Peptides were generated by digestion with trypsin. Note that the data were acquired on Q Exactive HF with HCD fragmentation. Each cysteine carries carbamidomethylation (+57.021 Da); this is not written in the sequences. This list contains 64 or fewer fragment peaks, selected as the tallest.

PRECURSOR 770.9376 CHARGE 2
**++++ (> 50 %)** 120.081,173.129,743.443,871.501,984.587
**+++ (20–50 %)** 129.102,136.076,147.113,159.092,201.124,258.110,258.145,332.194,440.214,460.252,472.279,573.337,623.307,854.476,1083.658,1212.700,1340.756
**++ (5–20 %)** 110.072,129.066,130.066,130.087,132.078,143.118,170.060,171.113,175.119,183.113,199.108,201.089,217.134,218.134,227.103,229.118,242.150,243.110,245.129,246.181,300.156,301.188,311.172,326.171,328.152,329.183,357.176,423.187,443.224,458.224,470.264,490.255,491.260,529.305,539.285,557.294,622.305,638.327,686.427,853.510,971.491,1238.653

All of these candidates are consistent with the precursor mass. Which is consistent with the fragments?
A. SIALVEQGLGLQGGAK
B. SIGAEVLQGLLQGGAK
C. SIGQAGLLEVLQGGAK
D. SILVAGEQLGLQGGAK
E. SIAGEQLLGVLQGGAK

The answer is B, SIGAEVLQGLLQGGAK.

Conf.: confident
Peaks accounted for:
147.113,y(1)
332.194,y(4)
460.252,y(5)
573.337,y(6)
686.427,y(7)
743.443,y(8)
871.501,y(9)
984.587,y(10)
1083.658,y(11)
1212.700,y(12)
1340.756,y(14)
201.124,b(2)
258.145,b(3)
329.183,b(4)
458.224,b(5)
557.294,b(6)
129.102,y(1)-H2O
130.087,y(1)-NH3
443.224,y(5)-NH3
854.476,y(9)-NH3
183.113,b(2)-H2O
311.172,b(4)-H2O
440.214,b(5)-H2O
539.285,b(6)-H2O
173.129,a(2)
301.188,a(4)
129.066,GA internal
143.118,IG-CO internal
171.113,IG internal
201.089,AE internal
229.118,EV internal
242.150,LQ internal
243.110,QGG internal
258.110,GAE internal
300.156,AEV internal
357.176,GAEV internal
470.264,EVLQ internal